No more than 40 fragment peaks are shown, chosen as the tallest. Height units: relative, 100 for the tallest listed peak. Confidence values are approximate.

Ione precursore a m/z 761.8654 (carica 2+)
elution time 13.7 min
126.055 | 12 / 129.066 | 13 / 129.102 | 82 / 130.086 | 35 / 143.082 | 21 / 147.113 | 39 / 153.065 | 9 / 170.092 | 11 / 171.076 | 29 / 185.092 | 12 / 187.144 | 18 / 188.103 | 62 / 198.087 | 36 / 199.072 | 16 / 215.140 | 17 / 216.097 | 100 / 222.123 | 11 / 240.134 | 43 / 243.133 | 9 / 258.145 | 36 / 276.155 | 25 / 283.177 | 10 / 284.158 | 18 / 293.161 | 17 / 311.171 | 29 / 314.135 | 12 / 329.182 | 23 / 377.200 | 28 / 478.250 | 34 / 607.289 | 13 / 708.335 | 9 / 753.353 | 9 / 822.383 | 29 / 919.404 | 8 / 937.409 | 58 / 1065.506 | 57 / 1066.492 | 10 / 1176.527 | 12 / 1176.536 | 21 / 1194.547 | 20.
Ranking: {"NTLEKDNTETTEK": "very high"}
PTMs: none; Formula: C61H103N17O28; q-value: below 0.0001; Source protein: DNA-directed RNA polymerase subunit beta (rpoB, A0A0B6AKT8); Location: 219-231; Species: Priestia megaterium
Peak identities:
  216.097 b_2
  129.102 y_1-18
  188.103 a_2
  937.409 y_8
  1065.506 y_9
  147.113 y_1
  258.145 y_2-18
  198.087 b_2-18
  130.086 y_1-17
  478.250 y_4
  311.171 b_3-18
  822.383 y_7
  377.200 y_3
  276.155 y_2
  329.182 b_3
  1176.536 y_10-18
  1194.547 y_10
  187.144 TL-28 internal
  215.140 TL internal
  199.072 b_2-17
  607.289 y_5
  243.133 LE internal
  708.335 y_6
  753.353 p-17^2
  919.404 y_8-18

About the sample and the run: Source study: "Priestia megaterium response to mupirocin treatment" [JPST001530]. The sample was obtained from Priestia megaterium NBRC 15308 = ATCC 14581. Sample conditions: strain: NBRC 15308 (ATCC 14581). Proteolysis was carried out with trypsin. Recorded on Q Exactive.